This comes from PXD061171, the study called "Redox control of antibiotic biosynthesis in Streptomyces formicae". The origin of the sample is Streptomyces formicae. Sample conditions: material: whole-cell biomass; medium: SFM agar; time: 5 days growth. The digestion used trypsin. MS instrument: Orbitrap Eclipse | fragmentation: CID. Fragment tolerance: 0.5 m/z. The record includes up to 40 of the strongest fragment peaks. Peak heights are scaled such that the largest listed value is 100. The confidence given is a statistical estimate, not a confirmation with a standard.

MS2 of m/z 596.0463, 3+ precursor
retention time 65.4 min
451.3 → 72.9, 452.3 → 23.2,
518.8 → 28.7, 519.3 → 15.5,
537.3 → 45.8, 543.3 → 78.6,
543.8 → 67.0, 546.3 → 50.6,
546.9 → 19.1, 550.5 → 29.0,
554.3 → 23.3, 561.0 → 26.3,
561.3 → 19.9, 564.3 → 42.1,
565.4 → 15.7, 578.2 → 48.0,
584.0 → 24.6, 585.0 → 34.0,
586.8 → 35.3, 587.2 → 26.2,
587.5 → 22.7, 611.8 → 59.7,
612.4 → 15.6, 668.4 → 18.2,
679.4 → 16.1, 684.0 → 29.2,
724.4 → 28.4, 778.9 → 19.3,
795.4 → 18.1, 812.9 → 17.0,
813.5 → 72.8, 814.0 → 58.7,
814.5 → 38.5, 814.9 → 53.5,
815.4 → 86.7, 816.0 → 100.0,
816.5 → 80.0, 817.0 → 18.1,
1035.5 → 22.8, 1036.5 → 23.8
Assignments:
y1: 451.3
b6 2+: 611.8
y2-H2O: 546.3
y2: 564.3
y7 2+: 684.0
b4 2+: 518.8
b4: 1036.5
b5 2+: 554.3
y1 isotope: 452.3
b7 2+: 668.4
y3: 679.4
y2 isotope: 565.4
Putative peptide: (+304.21)-DK(+304.21)LAADLK(+304.21) (confidence 99%)
Theoretical neutral mass: 1785.1182 Da
Error: -0.6 ppm
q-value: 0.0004
Observed mass: 1785.117 Da
Residues whose order the peaks leave open: K2-A4